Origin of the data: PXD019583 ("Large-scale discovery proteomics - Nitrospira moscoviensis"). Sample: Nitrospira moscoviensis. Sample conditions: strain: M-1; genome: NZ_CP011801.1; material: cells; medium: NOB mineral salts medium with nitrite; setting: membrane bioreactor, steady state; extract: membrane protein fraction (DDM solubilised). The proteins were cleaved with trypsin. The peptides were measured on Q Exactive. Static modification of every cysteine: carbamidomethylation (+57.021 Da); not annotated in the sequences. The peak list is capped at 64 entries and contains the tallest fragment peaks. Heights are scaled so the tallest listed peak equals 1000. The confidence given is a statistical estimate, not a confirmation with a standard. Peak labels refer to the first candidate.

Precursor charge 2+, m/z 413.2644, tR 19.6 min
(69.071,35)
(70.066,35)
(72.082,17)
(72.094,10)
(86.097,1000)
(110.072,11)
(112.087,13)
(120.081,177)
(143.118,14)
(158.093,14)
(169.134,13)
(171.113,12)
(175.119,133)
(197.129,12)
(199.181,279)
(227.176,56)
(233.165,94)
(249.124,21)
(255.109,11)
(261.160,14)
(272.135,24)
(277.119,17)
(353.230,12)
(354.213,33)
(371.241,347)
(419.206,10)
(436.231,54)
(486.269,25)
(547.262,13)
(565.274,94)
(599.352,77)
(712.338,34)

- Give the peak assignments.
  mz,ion
86.097,imm(L/I)
371.241,y3
199.181,a2
175.119,y1
599.352,y5
227.176,b2
70.066,imm(P)
354.213,y3-NH3
486.269,y4
72.082,imm(V)
158.093,y1-NH3
169.134,int(PV-CO)
112.087,imm(R-NH3)
197.129,int(PV)
353.230,y3-H2O

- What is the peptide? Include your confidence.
  LILDPVR
Estimated confidence: secure

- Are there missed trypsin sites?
  It has none.

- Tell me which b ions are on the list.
  b2.